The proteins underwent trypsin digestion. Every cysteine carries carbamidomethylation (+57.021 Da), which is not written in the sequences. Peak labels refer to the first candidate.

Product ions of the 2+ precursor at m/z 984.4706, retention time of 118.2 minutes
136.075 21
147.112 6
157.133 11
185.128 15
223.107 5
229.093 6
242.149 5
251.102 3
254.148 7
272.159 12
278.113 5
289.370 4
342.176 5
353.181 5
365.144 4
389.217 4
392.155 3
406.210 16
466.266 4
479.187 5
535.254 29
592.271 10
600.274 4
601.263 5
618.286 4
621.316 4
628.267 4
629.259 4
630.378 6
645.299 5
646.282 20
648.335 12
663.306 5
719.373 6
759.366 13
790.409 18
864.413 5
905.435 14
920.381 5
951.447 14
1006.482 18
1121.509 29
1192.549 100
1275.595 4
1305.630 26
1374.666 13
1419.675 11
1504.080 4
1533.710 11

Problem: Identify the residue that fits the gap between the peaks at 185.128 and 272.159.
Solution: The peaks are 87.031 apart, matching serine (S) with residue mass 87.032.

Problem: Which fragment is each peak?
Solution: {"147.11": "y1 +K", "406.21": "y3 +CV", "535.25": "y4 +E", "648.34": "y5 +L", "719.37": "y6 +A", "790.41": "y7 +A", "905.44": "y8 +D", "1006.48": "y9 +T", "1121.51": "y10 +D", "1192.55": "y11 +A", "1305.63": "y12 +I", "1419.68": "y13 +N", "1533.71": "y14 +N", "185.13": "b2 +AL", "272.16": "b3 +S", "663.31": "b6 +YNN", "254.15": "b3-H2O", "645.30": "b6-H2O", "646.28": "b6-NH3", "759.37": "b7-NH3", "157.13": "a2", "223.11": "internal-SY-CO", "229.09": "internal-NN", "251.10": "internal-SY", "278.11": "internal-YN", "342.18": "internal-NNI", "365.14": "internal-SYN", "392.16": "internal-YNN", "479.19": "internal-SYNN", "136.08": "imm Y"}

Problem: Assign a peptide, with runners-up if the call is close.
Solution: ALSYNNIADTDAALECVK
ID confidence: very strong, 99%

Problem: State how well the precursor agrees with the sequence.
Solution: -2.0 ppm, based on a calculated m/z of 984.4726.

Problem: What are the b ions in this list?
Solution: b2, b3 and b6.

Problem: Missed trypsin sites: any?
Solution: There are none.